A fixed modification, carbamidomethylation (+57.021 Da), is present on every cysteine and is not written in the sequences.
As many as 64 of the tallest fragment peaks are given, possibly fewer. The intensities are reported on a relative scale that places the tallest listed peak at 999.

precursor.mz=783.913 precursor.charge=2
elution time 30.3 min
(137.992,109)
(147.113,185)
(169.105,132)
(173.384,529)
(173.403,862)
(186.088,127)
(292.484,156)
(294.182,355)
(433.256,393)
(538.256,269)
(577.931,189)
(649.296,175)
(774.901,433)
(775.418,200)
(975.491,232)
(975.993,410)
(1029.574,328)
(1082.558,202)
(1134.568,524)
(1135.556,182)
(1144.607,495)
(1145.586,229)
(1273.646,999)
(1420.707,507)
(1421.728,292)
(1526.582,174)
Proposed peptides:
  IYRPLGLTDDEFK 85%
Molecular formula: C72H111N17O22 | Monoisotopic mass: 1565.8090 Da | Share of listed intensity explained: 52% | Bond coverage: 5 of 12 | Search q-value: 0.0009 | Residues whose order the peaks leave open: I1-R3, P4-D9
Identified fragments: y1 = 147.113, y2 = 294.182, y4 = 538.256, y10 = 1134.568, b3 = 433.256, b9 = 1029.574, b10 = 1144.607, b11 = 1273.646, b12 = 1420.707, parent-H2O(2+) = 774.901

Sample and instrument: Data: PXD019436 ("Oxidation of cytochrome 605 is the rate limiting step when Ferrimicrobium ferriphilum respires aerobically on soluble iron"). The sample analysed here came from Ferrimicrobium acidiphilum DSM 19497. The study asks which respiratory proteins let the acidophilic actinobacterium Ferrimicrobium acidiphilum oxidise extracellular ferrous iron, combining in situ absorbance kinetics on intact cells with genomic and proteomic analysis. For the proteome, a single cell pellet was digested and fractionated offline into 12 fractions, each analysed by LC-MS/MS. The protein sample was treated with trypsin for digestion. Run on Orbitrap Fusion, fragmented with HCD.